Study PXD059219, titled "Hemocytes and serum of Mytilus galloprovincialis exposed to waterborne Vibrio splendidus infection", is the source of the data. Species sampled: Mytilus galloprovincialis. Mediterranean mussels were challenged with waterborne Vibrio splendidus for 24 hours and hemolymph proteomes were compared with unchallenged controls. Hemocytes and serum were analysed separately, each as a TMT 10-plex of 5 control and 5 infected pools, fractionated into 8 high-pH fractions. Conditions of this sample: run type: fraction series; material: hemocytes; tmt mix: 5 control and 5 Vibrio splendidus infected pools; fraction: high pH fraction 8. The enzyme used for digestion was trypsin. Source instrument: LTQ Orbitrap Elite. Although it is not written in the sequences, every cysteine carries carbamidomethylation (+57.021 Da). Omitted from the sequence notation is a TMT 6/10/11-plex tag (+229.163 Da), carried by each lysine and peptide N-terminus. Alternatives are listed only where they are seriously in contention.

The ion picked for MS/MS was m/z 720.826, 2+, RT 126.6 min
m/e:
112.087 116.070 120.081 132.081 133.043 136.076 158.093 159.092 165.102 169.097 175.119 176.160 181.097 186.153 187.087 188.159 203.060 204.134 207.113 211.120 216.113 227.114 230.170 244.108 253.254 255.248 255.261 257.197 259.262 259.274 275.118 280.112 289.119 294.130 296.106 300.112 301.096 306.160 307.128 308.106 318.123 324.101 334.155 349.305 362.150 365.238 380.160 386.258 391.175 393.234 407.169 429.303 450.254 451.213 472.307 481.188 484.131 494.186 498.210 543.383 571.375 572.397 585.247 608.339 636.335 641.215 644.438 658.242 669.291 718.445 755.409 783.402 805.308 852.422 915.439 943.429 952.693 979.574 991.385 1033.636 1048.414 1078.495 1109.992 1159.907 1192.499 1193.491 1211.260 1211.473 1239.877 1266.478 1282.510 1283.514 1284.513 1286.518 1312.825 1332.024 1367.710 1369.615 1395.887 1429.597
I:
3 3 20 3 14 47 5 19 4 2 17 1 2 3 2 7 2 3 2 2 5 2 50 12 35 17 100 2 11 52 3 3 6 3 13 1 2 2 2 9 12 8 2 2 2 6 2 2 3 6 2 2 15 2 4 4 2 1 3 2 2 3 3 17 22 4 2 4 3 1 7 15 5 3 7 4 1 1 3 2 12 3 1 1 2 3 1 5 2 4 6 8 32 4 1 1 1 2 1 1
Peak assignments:
mz,ion
175.119,y1 +R
498.210,y3 +YC
658.242,y4 +C
805.308,y5 +F
991.385,y6 +W
1048.414,y7 +G
393.234,b1 +Y
450.254,b2 +G
636.335,b3 +W
783.402,b4 +F
943.429,b5 +C
158.093,y1-NH3
318.123,y2-NH3
481.188,y3-NH3
641.215,y4-NH3
365.238,a1
608.339,a3
755.409,a4
915.439,a5
391.175,internal-GWF
484.131,internal-CYC
494.186,internal-WFC
112.087,immonium R-NH3
120.081,immonium F
133.043,immonium C(cam)
136.076,immonium Y
159.092,immonium W
230.170,whole tag
Possible peptides:
1. YGWFCYCR	very strong
Theoretical neutral mass: 1439.6318 Da
Explained intensity: 43%
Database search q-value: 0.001
Protein match: Uncharacterized protein (MGAL_10B054186, A0A8B6DIV3)
Location: 45-52
Organism: Mytilus galloprovincialis
Observed mass: 1439.637 Da